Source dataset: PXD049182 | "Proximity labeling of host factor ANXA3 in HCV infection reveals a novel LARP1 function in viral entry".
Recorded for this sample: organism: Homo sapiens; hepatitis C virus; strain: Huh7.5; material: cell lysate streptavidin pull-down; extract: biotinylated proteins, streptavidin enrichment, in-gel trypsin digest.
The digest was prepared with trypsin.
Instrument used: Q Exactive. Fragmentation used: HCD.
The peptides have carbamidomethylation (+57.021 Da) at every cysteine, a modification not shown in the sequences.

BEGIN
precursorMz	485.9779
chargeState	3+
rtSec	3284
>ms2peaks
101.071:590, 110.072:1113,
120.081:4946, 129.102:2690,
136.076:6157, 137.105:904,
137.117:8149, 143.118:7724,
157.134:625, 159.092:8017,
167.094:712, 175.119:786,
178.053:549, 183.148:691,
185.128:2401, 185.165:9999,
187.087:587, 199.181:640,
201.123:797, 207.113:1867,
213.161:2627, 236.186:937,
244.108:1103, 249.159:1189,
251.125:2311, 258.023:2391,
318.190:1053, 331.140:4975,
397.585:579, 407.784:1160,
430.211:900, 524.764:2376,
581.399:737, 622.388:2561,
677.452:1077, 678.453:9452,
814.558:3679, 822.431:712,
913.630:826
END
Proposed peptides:
#1 LVSGWVK[Label:13C(6)15N(2)]PIIIGR[Label:13C(6)15N(4)] [0.99]
Modifications: a heavy SILAC label on K7 and a heavy SILAC label on R13
Elemental formula: C57[13C]12H116N12[15N]6O15
Calculated monoisotopic mass: 1454.9092 Da
Share of listed intensity explained: 49%
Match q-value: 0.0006
Source protein: Isocitrate dehydrogenase [NADP] cytoplasmic (IDH1, O75874)
Residues: 120-132
Precursor neutral mass: 1454.912 Da
Order not fixed by the main ion series: L1-V2, S3-W5, I9-G12
Peak assignments: 159.092: imm. W | 185.128: y1 | 185.165: a2 | 213.161: b2 | 236.186: int(VK[Label:13C(6)15N(2)]) | 244.108: int(GW) | 331.140: int(SGW) | 407.784: y7++ | 430.211: int(VSGW) | 581.399: y5 | 622.388: y11++ | 678.453: y6 | 814.558: y7 | 913.630: y8